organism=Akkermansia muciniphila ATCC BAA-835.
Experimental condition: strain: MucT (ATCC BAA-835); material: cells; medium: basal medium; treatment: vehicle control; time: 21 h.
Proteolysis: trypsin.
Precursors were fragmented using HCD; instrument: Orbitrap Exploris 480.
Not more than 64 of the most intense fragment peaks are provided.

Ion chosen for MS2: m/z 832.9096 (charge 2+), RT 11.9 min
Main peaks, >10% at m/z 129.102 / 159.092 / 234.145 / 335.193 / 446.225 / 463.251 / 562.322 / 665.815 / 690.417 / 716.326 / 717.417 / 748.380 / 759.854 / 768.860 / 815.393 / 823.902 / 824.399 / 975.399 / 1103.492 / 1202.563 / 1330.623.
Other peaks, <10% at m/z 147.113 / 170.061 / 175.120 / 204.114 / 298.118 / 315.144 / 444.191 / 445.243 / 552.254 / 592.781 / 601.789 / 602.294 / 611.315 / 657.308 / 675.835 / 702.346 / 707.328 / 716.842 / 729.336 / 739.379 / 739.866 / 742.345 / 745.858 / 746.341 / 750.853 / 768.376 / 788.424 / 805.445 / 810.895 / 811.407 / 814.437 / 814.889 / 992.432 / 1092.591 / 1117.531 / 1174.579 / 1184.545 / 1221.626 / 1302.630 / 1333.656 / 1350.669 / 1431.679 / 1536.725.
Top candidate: WQEERMDKVQTSK (prob. 99%)
Formula: C70H113N21O24S | Precursor mass error: +3.5 ppm | Matched intensity: 75% | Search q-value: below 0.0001 | Protein match: Alpha-2-macroglobulin domain protein (Amuc_1565, B2ULJ9) | Protein's organism: Akkermansia muciniphila | Order taken from the database: none
Assigned peaks:
* 129.102 = y_1-H2O
* 147.113 = y_1
* 159.092 = imm(W)
* 234.145 = y_2
* 298.118 = b_2-NH3
* 315.144 = b_2
* 335.193 = y_3
* 444.191 = b_3
* 445.243 = y_4-H2O
* 446.225 = y_4-NH3
* 463.251 = y_4
* 552.254 = b_8++
* 562.322 = y_5
* 592.781 = b_9-H2O++
* 601.789 = b_9++
* 602.294 = b_9++ isotope
* 611.315 = y_10++
* 657.308 = b_10-NH3++
* 665.815 = b_10++
* 675.835 = y_11++
* 690.417 = y_6
* 707.328 = b_11-H2O++
* 729.336 = b_5
* 739.866 = y_12++
* 750.853 = b_12-H2O++
* 759.854 = b_12++
* 788.424 = y_7-NH3
* 805.445 = y_7
* 823.902 = p-H2O++
* 824.399 = p-NH3++
* 975.399 = b_7
* 1092.591 = y_9
* 1103.492 = b_8
* 1184.545 = b_9-H2O
* 1202.563 = b_9
* 1221.626 = y_10
* 1302.630 = a_10
* 1330.623 = b_10
* 1333.656 = y_11-NH3
* 1350.669 = y_11
* 1431.679 = b_11